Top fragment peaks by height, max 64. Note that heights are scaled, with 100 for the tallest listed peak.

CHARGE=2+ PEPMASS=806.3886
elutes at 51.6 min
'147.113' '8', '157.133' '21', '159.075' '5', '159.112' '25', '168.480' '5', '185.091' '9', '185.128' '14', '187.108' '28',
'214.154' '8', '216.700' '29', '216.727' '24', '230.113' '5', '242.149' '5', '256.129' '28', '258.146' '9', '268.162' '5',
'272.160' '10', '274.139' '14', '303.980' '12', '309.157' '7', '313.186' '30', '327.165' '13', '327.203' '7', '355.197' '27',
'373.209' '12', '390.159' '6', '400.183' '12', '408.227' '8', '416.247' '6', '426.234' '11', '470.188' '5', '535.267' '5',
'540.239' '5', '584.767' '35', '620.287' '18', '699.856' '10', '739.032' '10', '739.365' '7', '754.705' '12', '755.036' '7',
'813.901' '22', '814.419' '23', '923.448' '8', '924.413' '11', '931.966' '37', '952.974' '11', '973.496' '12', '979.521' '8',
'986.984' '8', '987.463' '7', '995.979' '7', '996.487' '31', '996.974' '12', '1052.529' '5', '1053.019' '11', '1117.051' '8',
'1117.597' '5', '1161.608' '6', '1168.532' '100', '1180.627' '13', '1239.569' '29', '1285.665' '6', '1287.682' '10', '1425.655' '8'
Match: SVSVAPFTC(+57.02)QTSEAK (confident, 99%)
Modifications: carbamidomethylation on C9
Formula: C68H110N18O25S
Calculated mass: 1610.7610 Da
Precursor error: +1.0 ppm
Protein match: Nuclear pore complex protein Nup153 (NUP153, A0A3Q1MAS6)
Neutral mass: 1610.763 Da
Stretches of unproven order: S1-V2, P6-F7, T8-Q10, T11-A14
Peak annotations:
147.113  y1+
159.112  a2+
187.108  b2+
256.129  b3-H2O+
258.146  int. SVA
274.139  b3+
355.197  b4-H2O+
373.209  b4+
426.234  b5-H2O+
535.267  y5+
584.767  y10++
620.287  y11++
924.413  y8+
1168.532  y10+
1239.569  y11+
1425.655  y13+

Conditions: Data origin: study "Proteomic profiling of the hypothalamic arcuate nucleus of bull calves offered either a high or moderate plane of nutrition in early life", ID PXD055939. In terms of species, the sample is from Bos taurus. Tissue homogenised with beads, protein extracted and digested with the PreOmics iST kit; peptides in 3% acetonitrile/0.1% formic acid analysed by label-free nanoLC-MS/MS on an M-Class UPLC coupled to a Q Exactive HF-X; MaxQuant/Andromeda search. The protein sample was treated with trypsin for digestion. Ion dissociation was performed by HCD.